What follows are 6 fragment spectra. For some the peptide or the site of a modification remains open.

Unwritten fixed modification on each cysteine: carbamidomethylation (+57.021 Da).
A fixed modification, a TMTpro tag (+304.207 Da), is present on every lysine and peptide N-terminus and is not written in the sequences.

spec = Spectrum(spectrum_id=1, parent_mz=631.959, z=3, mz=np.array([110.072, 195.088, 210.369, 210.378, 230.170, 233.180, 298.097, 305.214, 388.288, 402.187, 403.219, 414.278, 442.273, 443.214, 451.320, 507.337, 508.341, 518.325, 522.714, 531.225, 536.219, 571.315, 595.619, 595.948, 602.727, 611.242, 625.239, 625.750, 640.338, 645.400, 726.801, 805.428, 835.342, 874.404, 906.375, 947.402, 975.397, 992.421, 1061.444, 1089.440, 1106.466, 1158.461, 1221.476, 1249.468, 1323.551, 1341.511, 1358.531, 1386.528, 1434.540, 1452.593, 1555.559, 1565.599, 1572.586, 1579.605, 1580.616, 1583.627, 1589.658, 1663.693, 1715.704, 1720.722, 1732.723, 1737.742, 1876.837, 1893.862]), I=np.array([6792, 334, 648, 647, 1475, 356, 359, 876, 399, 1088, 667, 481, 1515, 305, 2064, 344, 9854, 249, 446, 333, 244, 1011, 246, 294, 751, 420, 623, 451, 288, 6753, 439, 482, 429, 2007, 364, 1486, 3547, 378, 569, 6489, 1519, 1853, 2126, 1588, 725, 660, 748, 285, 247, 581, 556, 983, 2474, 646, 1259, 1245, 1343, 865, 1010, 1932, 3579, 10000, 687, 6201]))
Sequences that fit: no peptide assigned

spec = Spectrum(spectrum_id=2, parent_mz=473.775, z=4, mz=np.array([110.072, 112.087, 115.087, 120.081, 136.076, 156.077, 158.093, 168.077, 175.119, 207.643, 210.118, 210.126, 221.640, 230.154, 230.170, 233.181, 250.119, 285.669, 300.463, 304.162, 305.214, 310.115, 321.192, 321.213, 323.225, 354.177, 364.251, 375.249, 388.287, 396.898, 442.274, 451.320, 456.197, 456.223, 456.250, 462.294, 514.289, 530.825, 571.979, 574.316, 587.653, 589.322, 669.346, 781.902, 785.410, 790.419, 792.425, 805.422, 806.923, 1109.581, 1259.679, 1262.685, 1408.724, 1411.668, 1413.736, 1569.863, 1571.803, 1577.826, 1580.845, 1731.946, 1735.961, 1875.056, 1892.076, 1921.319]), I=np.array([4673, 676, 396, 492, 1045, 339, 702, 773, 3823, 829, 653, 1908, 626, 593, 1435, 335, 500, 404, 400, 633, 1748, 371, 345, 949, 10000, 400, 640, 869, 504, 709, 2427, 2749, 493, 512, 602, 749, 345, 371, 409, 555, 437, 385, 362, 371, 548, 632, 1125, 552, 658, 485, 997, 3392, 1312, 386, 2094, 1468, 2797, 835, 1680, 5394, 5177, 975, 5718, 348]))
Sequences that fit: unknown

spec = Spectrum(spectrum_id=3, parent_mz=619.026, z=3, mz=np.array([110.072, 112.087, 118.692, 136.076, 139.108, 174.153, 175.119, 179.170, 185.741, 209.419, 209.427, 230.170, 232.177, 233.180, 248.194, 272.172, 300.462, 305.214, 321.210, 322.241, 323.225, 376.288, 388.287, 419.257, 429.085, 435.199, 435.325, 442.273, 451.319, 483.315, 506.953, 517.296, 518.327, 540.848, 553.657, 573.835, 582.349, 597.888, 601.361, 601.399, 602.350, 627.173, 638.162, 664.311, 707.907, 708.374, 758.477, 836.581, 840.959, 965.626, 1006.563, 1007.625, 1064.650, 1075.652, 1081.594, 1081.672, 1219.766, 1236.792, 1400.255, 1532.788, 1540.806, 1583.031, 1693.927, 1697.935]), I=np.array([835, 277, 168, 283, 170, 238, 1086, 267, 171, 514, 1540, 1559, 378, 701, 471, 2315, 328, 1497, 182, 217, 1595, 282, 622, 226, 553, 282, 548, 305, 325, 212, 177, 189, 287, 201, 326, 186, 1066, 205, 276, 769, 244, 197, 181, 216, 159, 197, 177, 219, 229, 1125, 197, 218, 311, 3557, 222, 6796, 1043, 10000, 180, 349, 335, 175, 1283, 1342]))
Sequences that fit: unidentified

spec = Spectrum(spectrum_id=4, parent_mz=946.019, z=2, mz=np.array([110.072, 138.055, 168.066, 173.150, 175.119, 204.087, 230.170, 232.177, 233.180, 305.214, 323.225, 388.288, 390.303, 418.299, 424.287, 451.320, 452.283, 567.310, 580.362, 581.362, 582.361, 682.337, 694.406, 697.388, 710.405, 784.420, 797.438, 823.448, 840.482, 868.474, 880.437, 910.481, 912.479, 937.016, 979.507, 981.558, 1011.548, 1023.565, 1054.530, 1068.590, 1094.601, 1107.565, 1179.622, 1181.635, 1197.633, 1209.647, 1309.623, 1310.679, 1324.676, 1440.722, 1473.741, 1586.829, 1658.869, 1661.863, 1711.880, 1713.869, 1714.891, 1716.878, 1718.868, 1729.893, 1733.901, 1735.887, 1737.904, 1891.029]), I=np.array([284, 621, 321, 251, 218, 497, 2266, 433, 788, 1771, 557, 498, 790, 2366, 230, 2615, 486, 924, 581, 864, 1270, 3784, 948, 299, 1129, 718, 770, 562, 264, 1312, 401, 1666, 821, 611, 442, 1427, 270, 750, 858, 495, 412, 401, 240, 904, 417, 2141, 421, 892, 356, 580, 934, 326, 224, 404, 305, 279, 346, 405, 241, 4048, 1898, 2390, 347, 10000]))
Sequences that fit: unidentified

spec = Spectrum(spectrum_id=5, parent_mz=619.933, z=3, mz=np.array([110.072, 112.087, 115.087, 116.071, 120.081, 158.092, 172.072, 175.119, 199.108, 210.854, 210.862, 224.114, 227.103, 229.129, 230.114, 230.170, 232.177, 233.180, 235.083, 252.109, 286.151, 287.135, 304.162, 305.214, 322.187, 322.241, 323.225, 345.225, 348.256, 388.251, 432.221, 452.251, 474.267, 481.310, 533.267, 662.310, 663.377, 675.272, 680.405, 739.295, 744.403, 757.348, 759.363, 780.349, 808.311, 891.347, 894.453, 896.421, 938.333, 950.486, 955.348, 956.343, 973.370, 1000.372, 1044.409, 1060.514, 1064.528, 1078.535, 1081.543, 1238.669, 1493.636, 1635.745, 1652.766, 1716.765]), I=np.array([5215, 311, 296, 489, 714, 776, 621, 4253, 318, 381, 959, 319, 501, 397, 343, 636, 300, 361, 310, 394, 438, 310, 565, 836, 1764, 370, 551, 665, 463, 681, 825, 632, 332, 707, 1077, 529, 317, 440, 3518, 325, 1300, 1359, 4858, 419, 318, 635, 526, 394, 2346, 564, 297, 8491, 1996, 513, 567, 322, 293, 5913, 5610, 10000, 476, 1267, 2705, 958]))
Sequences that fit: unknown

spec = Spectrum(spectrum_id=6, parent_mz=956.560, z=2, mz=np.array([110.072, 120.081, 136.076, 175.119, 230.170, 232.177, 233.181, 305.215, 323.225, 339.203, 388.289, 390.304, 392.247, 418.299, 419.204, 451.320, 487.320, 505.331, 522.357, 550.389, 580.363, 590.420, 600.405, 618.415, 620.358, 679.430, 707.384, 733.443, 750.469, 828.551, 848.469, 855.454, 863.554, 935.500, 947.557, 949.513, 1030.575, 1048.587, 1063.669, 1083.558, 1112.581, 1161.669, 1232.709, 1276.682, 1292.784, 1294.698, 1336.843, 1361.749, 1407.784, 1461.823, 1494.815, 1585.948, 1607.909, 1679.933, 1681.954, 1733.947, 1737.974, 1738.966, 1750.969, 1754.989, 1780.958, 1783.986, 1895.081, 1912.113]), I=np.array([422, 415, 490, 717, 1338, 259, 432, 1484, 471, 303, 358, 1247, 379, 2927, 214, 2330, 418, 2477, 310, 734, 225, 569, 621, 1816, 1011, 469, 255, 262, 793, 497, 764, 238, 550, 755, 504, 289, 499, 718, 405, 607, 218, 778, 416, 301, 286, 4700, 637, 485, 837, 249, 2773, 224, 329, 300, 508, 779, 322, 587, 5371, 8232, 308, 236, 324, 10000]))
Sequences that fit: {"ISLPIQTFSAINFR with an M+1 precursor": 0.85}
PTMs: only the fixed ones
Elemental formula: C83[13C]7H144N20[15N]2O23
Calculated monoisotopic mass: 1910.0950 Da
Stretches of unproven order: P4-I5, Q6-F8, A10-F13
Fragment assignments:
* 120.08 = immonium F
* 175.12 = y1
* 305.22 = intact tag
* 339.20 = internal-PIQ
* 390.30 = a1
* 418.30 = b1
* 419.20 = y3-NH3
* 487.32 = b2-H2O
* 505.33 = b2
* 590.42 = a3
* 600.41 = b3-H2O
* 618.42 = b3
* 620.36 = y5
* 707.38 = y6
* 828.55 = b5
* 1083.56 = y9

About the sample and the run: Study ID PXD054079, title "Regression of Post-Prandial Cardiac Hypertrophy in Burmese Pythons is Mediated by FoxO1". Sample origin: Python bivittatus. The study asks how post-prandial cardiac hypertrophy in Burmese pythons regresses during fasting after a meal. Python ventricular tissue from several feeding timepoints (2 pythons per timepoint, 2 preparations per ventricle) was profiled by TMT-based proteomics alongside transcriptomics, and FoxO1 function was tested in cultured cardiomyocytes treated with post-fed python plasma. The digesting enzyme was trypsin. Data were collected on Q Exactive HF-X. The software merged each recognised isotope cluster into one peak at charge 1.